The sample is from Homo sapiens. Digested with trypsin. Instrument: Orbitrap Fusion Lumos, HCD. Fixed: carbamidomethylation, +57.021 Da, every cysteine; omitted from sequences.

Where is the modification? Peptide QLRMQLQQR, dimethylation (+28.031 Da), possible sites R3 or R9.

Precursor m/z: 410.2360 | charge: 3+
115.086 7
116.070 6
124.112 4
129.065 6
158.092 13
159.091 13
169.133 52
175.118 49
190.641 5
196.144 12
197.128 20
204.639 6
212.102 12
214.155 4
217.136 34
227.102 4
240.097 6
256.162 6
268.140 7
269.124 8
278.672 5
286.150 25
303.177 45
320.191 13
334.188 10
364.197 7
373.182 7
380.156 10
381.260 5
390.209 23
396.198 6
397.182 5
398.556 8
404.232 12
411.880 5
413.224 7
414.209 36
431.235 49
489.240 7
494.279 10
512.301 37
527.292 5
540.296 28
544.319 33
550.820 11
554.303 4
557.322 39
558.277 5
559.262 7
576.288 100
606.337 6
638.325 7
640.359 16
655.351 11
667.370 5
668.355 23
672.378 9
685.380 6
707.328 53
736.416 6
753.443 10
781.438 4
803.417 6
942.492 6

The site is R3, that is, QLR(+28.03)MQLQQR. y1 at 175.118, y2 at 303.177 and y3 at 431.235 will fit R3 but will not fit R9.

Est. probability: 90%
Explained peaks: 431.235: y3 | 175.118: y1 | 303.177: y2 | 557.322: b4 | 414.209: y3-NH3 | 544.319: y4 | 540.296: b4-NH3 | 286.150: y2-NH3 | 668.355: b5-NH3 | 158.092: y1-NH3 | 404.232: p-H2O^3+ | 655.351: y5-NH3 | 550.820: y8^2+ | 494.279: y7^2+ | 334.188: b5-H2O^2+ | 672.378: y5 | 413.224: y3-H2O | 803.417: y6 | 685.380: b5 | 204.639: b3-H2O^2+ | 667.370: b5-H2O | 527.292: y4-NH3 | 781.438: b6-NH3 | 214.155: a2